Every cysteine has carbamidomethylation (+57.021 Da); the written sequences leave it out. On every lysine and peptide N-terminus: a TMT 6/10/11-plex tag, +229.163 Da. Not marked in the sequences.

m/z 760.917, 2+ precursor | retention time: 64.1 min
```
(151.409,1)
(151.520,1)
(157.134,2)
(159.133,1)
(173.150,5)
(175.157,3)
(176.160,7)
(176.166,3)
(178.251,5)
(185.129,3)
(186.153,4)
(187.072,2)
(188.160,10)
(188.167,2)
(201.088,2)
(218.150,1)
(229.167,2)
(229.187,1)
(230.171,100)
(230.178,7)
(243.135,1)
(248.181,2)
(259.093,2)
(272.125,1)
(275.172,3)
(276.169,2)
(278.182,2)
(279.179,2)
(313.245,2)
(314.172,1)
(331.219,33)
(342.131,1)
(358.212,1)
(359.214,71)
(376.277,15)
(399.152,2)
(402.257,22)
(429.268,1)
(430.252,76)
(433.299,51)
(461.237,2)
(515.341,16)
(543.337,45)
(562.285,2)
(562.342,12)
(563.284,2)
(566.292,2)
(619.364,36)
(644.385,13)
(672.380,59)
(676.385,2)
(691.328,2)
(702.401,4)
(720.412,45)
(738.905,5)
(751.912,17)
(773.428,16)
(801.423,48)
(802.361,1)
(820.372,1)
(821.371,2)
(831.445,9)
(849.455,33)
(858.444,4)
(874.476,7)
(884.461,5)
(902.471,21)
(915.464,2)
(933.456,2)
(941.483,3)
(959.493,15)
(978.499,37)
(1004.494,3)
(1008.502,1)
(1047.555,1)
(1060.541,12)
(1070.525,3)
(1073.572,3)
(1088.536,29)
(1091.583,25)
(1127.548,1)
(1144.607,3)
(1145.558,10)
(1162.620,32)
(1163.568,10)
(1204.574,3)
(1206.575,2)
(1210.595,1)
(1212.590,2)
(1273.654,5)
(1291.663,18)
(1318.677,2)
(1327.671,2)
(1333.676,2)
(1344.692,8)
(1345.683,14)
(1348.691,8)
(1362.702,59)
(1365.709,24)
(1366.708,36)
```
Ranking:
1. EALEETGEGK: 99%
Monoisotopic mass: 1519.8135 Da; Bonds covered: 9 of 9; Source protein: Endonuclease MutS2 (mutS2, B8G0M9); Order not fixed by the main ion series: none
Assignments: y1 at 376.277, y2 at 433.299, y3 at 562.342, y4 at 619.364, y5 at 720.412, y6 at 849.455, y7 at 978.499, y8 at 1091.583, y9 at 1162.620, b1 at 359.214, b2 at 430.252, b3 at 543.337, b4 at 672.380, b5 at 801.423, b6 at 902.471, b7 at 959.493, b8 at 1088.536, b9 at 1145.558, y5-H2O at 702.401, y6-H2O at 831.445, y8-H2O at 1073.572, y9-H2O at 1144.607, b6-H2O at 884.461, b7-H2O at 941.483, b8-H2O at 1070.525, b9-H2O at 1127.548, a1 at 331.219, a2 at 402.257, a3 at 515.341, a4 at 644.385, a5 at 773.428, a6 at 874.476, a8 at 1060.541, precursor-H2O²⁺ at 751.912, int. AL-CO at 157.134, int. AL at 185.129, int. GE at 187.072, int. LE at 243.135, int. EE at 259.093, int. ALE at 314.172, cleaved tag at 230.171

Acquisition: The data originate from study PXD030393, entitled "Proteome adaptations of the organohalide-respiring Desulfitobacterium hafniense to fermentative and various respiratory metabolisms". This one is from Desulfitobacterium hafniense DCB-2. Cell pellets sonicated, SDS-solubilised, FASP digestion with Lys-C/trypsin, TMT10plex labelling, pooled, OFF-Gel fractionation into 12 fractions; nano RP C18 LC on Orbitrap Fusion Lumos, top-speed DDA with HCD. Conditions of this sample: strain: DCB-2; material: cells; extract: OFF-Gel peptide fraction; fraction: 01. Digestion enzyme: trypsin. Spectra were recorded on Orbitrap Fusion Lumos using HCD fragmentation.